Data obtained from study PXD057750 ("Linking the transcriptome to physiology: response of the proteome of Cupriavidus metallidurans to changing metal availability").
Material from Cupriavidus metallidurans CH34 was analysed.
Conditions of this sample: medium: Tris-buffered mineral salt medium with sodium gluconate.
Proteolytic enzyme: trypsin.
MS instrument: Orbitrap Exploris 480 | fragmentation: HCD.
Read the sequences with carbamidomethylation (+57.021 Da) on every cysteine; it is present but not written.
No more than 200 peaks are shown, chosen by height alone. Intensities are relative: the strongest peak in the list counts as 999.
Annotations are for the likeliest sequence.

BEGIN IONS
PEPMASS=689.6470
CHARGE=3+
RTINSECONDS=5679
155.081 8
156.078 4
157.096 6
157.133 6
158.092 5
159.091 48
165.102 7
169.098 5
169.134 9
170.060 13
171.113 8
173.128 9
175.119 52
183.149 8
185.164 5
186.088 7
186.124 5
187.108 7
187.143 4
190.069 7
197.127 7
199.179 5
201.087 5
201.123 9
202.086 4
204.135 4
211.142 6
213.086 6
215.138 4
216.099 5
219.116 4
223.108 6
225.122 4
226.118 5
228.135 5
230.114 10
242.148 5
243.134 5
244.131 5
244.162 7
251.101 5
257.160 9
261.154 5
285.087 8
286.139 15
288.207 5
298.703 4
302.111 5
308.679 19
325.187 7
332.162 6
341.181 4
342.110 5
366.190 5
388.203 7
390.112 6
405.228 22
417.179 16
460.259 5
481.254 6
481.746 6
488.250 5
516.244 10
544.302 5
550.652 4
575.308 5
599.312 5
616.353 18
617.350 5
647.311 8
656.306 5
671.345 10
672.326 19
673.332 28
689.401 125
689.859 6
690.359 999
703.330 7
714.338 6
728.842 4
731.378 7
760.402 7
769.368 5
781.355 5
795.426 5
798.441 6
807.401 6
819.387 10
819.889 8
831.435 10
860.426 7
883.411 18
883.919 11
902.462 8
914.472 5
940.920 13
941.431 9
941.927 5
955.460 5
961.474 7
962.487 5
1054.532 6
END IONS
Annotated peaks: 175.119 is y1 | 244.162 is y4++ | 616.353 is y5 | 308.679 is y5++ | 731.378 is y6 | 366.190 is y6++ | 961.474 is y8 | 481.254 is y8++ | 703.330 is y12++ | 819.387 is y14++ | 883.411 is y16++ | 940.920 is y17++ | 302.111 is b2 | 158.092 is y1-NH3 | 714.338 is y6-NH3 | 230.114 is int GAT | 286.139 is int EGV | 332.162 is int MSL | 159.091 is imm(W) | 819.889 is y14++ isotope | 883.919 is y16++ isotope
What it could be:
* WDGATMSLEDMVN[Deamidated]EGVRR [confident, 98%]
Modified residues: deamidation on N13; Formula: C85H135N25O31S2; Error: -0.3 ppm; Bond coverage: 9 of 17; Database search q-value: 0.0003; Measured neutral mass: 2065.919 Da